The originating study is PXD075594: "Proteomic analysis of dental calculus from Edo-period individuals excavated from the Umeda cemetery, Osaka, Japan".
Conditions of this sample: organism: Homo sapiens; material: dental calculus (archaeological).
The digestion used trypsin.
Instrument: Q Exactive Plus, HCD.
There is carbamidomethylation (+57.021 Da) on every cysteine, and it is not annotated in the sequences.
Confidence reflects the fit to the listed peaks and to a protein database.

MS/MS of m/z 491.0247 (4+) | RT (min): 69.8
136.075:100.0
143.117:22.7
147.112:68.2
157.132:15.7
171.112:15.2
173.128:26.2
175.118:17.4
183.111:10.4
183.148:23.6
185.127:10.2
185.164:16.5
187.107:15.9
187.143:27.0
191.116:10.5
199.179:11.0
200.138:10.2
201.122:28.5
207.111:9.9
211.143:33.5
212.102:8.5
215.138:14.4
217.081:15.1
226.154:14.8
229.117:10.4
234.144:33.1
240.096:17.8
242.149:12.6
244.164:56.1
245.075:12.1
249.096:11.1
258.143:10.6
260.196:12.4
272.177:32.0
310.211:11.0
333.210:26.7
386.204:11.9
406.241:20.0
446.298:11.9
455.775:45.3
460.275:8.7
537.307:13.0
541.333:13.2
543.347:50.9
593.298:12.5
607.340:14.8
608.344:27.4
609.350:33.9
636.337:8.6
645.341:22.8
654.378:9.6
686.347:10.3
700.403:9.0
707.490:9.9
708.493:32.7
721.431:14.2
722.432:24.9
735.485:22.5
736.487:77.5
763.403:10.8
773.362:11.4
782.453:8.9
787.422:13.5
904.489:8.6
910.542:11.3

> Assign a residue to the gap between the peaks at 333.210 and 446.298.
The two peaks differ by 113.088; this matches leucine or isoleucine (L/I), residue mass 113.084.

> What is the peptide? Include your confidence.
- KAADGRVLVYTDEPLVSK (0.99)

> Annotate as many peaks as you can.
y1: 147.112
y2: 234.144
y3: 333.210
y4: 446.298
y5: 543.347
y5 2+: 272.177
y7: 787.422
b2: 200.138
b4: 386.204
b8 2+: 406.241
b9: 910.542
b9 2+: 455.775
b10 2+: 537.307
b12 2+: 645.341
y4-NH3 2+: 215.138
y6-H2O: 654.378
b2-NH3: 183.111
b12-H2O 2+: 636.337
PLV internal: 310.211
Y immonium: 136.075

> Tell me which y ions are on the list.
y1, y2, y3, y4, y5 and y7.